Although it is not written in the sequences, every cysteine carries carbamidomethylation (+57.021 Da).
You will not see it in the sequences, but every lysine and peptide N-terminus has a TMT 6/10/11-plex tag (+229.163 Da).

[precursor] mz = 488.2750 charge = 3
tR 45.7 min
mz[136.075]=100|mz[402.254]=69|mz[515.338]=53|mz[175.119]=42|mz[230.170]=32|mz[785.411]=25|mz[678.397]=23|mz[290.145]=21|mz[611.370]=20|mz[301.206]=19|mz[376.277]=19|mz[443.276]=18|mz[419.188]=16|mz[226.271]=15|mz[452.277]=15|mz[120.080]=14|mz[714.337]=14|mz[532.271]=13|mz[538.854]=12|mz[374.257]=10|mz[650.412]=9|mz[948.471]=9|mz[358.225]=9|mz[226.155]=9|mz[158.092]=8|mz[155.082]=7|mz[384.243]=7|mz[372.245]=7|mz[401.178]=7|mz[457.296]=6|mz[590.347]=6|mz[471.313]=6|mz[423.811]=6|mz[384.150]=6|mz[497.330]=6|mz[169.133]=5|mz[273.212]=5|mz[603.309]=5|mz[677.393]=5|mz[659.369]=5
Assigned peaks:
| m/z | ion |
|---|---|
| 175.119 | y1 |
| 290.145 | y2 |
| 419.188 | y3 |
| 532.271 | y4 |
| 603.309 | y5 |
| 785.411 | y7 |
| 948.471 | y8 |
| 301.206 | b1 |
| 402.254 | b2 |
| 515.338 | b3 |
| 678.397 | b4 |
| 158.092 | y1-NH3 |
| 401.178 | y3-H2O |
| 384.243 | b2-H2O |
| 497.330 | b3-H2O |
| 273.212 | a1 |
| 374.257 | a2 |
| 155.082 | int. T[-18.0106]A |
| 136.075 | imm. Y |
| 230.170 | cleaved tag |
Proposed peptides:
#1 ATLYVT[-18.0106]AIEDR | probable, 90%
Modifications: dehydration on T6; Chemical formula: C63[13C]4H108N15[15N]O20; Share of listed intensity explained: 70%; Bonds covered: 9 of 10; Precursor neutral mass: 1461.803 Da

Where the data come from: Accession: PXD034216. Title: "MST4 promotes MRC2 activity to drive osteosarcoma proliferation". Sample species: Homo sapiens. Recorded for this sample: strain: SaOS-2; material: osteosarcoma cells; tmt mix: MST4 overexpression and empty vector control, three replicates each. Digested with trypsin. The spectra come from Orbitrap Fusion, and fragmentation was by HCD.